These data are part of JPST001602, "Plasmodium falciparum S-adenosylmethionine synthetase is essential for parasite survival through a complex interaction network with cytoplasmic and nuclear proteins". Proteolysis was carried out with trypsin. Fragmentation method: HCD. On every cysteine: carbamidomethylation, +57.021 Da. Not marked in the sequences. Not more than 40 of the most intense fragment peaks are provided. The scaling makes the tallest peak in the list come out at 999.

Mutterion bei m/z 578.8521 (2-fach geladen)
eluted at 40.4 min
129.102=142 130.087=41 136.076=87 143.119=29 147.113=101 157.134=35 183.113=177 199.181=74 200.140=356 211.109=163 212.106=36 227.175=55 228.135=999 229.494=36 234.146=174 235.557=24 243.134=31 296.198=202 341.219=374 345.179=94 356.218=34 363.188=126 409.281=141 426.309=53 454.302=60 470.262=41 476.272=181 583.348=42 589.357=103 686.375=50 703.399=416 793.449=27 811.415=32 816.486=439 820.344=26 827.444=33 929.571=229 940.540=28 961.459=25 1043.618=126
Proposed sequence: LNIINLLESK, probability 0.99
Elemental formula: C52H93N13O16 | Precursor mass error: +2.9 ppm | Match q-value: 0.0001 | Order not shown by the fragments: none
Assigned peaks: 147.113 y1; 234.146 y2; 363.188 y3; 476.272 y4; 589.357 y5; 703.399 y6; 816.486 y7; 929.571 y8; 1043.618 y9; 228.135 b2; 341.219 b3; 454.302 b4; 129.102 y1-H2O; 130.087 y1-NH3; 345.179 y3-H2O; 686.375 y6-NH3; 211.109 b2-NH3; 200.140 a2; 426.309 a4; 199.181 internal II-CO; 227.175 internal II; 243.134 internal LE; 356.218 internal LLE; 470.262 internal NLLE